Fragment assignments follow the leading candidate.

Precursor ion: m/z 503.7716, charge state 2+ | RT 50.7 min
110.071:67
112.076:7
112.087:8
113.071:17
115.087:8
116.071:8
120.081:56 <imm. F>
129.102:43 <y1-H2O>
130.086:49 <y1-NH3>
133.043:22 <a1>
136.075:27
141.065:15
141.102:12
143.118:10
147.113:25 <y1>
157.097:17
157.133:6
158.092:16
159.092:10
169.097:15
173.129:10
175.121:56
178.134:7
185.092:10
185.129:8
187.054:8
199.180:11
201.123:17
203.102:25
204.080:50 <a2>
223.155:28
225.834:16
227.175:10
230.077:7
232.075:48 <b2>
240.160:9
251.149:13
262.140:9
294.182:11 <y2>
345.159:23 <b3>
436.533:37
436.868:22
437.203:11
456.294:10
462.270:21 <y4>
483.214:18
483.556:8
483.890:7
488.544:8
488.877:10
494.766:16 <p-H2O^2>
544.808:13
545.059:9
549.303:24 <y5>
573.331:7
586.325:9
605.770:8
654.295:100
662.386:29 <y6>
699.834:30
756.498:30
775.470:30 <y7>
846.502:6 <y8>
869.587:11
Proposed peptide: C[Carbamidomethyl]AILSPAFK (confidence 99%)
PTMs: carbamidomethylation on C1 | Calculated monoisotopic mass: 1005.5317 Da | Precursor error: -3.1 ppm | Bonds covered: 7 of 8 | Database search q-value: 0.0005 | Peptide ends: one end was not made by the enzyme

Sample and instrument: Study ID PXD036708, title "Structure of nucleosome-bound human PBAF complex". The sample originates from Homo sapiens. Conditions of this sample: strain: Expi293F; material: purified recombinant PBAF complex bound to acetylated nucleosome; treatment: DSS cross-linking with ADP-BeF3. Digestion enzyme: trypsin. The spectra come from Q Exactive, and fragmentation was by HCD.